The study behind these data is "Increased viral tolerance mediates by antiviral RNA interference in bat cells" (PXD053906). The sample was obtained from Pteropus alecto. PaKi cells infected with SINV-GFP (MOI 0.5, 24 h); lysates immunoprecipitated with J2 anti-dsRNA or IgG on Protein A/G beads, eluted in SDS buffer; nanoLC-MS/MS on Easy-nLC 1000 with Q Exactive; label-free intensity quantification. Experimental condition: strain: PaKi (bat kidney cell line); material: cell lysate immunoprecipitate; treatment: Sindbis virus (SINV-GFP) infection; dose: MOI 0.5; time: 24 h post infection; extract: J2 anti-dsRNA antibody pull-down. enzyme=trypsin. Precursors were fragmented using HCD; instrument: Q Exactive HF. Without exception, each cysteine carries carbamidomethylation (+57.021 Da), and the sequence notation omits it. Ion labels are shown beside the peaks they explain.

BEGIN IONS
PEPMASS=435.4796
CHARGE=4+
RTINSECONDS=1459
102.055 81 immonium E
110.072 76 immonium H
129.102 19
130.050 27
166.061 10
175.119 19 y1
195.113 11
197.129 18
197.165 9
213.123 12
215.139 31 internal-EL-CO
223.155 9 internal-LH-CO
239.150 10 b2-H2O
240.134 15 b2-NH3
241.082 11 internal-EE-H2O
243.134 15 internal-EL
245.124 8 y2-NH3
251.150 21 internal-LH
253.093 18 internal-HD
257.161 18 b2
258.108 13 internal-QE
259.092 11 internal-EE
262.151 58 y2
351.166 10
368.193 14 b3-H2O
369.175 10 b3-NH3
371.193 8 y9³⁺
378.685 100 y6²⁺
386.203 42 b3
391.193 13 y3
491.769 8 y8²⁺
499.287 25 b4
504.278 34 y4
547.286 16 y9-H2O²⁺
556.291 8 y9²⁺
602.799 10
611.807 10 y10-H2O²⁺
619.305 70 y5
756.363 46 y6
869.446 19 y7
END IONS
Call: KQELEEILHDLESR, confident, 99%
Formula: C74H123N21O27; Monoisotopic mass: 1737.8897 Da; Precursor error: -0.2 ppm; Backbone bonds with an ion: 12 of 13; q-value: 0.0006; Source protein: Myosin-10 (PAL_GLEAN10010236, L5JXR9); Protein positions: 945-958; Species: Pteropus alecto; Neutral mass: 1737.889 Da; Residues the ladder does not order: K1-Q2